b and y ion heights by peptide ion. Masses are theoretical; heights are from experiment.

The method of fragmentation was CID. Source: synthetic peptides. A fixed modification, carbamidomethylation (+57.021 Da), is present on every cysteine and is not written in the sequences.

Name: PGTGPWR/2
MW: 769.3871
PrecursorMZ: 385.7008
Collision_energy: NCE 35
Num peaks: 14
155.081 36 b2
175.119 14 y1
256.129 29 b3
258.140 4 y4++
308.664 5 y5++
313.151 15 b4
337.174 1 y6++
361.198 4 y2
410.203 1 b5
458.251 49 y3
515.273 82 y4
596.283 7 b6
616.320 99 y5
673.342 100 y6

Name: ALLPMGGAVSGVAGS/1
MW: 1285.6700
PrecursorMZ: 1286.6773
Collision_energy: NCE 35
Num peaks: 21
390.198 1 y5
395.265 1 b4
477.230 1 y6
526.306 1 b5
576.299 2 y7
583.327 1 b6
640.349 4 b7
647.336 1 y8
704.357 2 y9
711.386 11 b8
761.379 5 y10
810.454 30 b9
892.419 1 y11
897.486 13 b10
954.508 14 b11
989.472 100 y12
1053.576 87 b12
1102.556 28 y13
1124.613 65 b13
1181.635 38 b14
1215.640 1 y14

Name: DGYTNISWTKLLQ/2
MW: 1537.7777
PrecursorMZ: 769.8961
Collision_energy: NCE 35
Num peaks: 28
260.160 12 y2
336.119 2 b3
373.245 5 y3
394.737 1 y6++
437.167 3 b4
438.253 1 y7++
501.340 18 y4
551.210 3 b5
583.777 5 b10++
602.340 36 y10++
602.387 36 y5
640.320 21 b11++
664.294 36 b6
683.872 5 y11++
696.862 58 b12++
712.383 4 y12++
751.326 17 b7
788.466 26 y6
875.499 100 y7
937.405 10 b8
988.583 15 y8
1038.453 11 b9
1102.625 12 y9
1166.548 13 b10
1203.673 7 y10
1279.632 43 b11
1392.716 93 b12
1423.758 1 y12